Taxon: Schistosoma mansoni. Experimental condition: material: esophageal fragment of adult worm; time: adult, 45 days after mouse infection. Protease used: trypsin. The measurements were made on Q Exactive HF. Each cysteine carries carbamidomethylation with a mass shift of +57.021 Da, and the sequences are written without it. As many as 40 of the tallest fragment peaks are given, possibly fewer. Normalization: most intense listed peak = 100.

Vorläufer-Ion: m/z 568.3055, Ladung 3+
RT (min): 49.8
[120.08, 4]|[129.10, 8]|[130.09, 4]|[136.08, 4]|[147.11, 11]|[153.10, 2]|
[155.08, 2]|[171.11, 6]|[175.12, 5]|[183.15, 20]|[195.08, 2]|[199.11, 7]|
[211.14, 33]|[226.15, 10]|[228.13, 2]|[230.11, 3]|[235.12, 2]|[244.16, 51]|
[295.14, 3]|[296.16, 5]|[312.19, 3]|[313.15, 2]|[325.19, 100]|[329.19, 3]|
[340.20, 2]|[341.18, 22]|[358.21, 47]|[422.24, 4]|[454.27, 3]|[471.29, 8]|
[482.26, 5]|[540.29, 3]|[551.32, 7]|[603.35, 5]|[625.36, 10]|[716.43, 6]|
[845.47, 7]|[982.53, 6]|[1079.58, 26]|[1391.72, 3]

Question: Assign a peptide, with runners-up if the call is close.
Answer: TPLPSQPHELSEVLR
Assignment confidence: secure
Alternative assignments: -

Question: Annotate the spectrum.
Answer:
171.11 a2
175.12 y1
199.11 b2
312.19 b3
540.29 y9^2
603.35 y5
716.43 y6
845.47 y7
982.53 y8
1079.58 y9
1391.72 y12

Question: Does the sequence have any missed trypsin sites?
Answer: It has none.